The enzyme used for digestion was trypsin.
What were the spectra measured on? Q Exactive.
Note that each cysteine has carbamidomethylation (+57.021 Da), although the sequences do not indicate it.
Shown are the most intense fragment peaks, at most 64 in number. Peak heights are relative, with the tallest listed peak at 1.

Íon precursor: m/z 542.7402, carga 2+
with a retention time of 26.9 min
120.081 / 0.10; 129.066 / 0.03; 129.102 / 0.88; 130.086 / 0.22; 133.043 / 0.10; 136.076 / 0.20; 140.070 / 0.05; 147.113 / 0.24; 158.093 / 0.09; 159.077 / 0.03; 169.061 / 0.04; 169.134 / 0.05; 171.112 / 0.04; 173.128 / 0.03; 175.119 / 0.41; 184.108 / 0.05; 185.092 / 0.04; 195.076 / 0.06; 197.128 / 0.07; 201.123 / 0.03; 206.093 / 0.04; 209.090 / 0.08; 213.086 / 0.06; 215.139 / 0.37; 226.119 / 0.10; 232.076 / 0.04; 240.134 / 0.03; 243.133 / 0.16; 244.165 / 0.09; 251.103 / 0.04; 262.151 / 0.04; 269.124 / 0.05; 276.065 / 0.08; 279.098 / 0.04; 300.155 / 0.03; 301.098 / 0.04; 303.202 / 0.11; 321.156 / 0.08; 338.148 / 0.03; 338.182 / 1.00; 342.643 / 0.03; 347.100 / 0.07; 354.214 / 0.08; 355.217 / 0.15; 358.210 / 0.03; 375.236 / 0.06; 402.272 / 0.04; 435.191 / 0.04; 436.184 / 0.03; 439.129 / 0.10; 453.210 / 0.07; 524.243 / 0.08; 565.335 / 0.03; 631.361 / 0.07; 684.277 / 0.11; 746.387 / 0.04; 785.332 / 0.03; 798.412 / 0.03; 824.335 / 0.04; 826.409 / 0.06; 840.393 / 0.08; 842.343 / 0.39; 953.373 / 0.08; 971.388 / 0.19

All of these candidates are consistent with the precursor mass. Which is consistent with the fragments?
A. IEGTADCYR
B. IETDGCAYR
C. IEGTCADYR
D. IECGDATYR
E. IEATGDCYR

Choose C, IEGTCADYR. Matching the b and y ions to the spectrum gives 9 for A, 5 for B, 11 for C, 5 for D and 5 for E.

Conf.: very strong
Peak annotations:
- 175.119: y1
- 338.182: y2
- 453.210: y3
- 524.243: y4
- 684.277: y5
- 342.643: y5(2+)
- 785.332: y6
- 842.343: y7
- 971.388: y8
- 243.133: b2
- 300.155: b3
- 158.093: y1-NH3
- 321.156: y2-NH3
- 436.184: y3-NH3
- 824.335: y7-H2O
- 953.373: y8-H2O
- 215.139: a2
- 159.077: int GT
- 232.076: int CA
- 251.103: int DY-CO
- 279.098: int DY
- 347.100: int CAD
- 133.043: imm(C(cam))
- 136.076: imm(Y)